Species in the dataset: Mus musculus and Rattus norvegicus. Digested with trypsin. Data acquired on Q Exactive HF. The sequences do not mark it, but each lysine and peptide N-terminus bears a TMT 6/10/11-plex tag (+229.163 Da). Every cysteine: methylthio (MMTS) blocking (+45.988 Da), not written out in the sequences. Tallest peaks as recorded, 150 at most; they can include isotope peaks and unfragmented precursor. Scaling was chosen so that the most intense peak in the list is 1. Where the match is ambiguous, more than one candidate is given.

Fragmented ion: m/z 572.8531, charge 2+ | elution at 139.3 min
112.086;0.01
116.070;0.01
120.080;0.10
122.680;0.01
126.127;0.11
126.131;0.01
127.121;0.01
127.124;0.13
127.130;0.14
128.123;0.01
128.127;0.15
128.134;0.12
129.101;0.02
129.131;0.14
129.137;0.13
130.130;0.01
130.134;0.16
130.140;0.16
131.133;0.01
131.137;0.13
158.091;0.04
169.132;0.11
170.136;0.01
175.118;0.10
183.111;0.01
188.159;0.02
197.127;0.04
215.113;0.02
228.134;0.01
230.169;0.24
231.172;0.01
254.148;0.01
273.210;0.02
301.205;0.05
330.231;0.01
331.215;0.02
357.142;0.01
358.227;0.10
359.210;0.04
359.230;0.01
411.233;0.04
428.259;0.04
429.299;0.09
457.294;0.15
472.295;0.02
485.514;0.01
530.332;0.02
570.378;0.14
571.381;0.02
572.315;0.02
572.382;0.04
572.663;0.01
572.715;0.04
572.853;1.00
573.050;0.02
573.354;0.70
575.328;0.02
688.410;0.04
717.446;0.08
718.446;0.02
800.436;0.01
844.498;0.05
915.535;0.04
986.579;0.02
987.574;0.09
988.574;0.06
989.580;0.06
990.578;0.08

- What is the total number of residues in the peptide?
  It contains 9 residues.

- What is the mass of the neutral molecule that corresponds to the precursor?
  Evaluating 2 × (m/z − 1.00728) gives 1143.692 Da.

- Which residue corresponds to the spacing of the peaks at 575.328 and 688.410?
  The gap is 113.082, which matches leucine or isoleucine (L/I), residue mass 113.084.

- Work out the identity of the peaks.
  y1 at 175.12; y4 at 428.26; y5 at 575.33; y6 at 688.41; y8 at 844.50; b1 at 301.21; b2 at 358.23; b3 at 457.29; b4 at 570.38; b5 at 717.45; y1-NH3 at 158.09; y2-NH3 at 215.11; y4-NH3 at 411.23; a1 at 273.21; a2 at 330.23; a3 at 429.30; prec++ at 572.85; int. PV-CO at 169.13; int. PV at 197.13; int. PVG at 254.15; immonium R-NH3 at 112.09; immonium F at 120.08; whole tag at 230.17; reporter ion at 126.13; reporter ion at 126.13; reporter ion at 127.12; reporter ion at 127.12; reporter ion at 127.13; reporter ion at 128.12; reporter ion at 128.13; reporter ion at 128.13; reporter ion at 129.13; reporter ion at 129.14; reporter ion at 130.13; reporter ion at 130.13; reporter ion at 130.14; reporter ion at 131.13; reporter ion at 131.14; int. PV-CO 13C at 170.14; whole tag 13C at 231.17; b2 13C at 359.23; b4 13C at 571.38; prec++ 13C at 573.35; b5 13C at 718.45

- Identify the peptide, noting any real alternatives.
  AGVIFPVGR
Reliability: firm

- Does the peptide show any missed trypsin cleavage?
  Zero.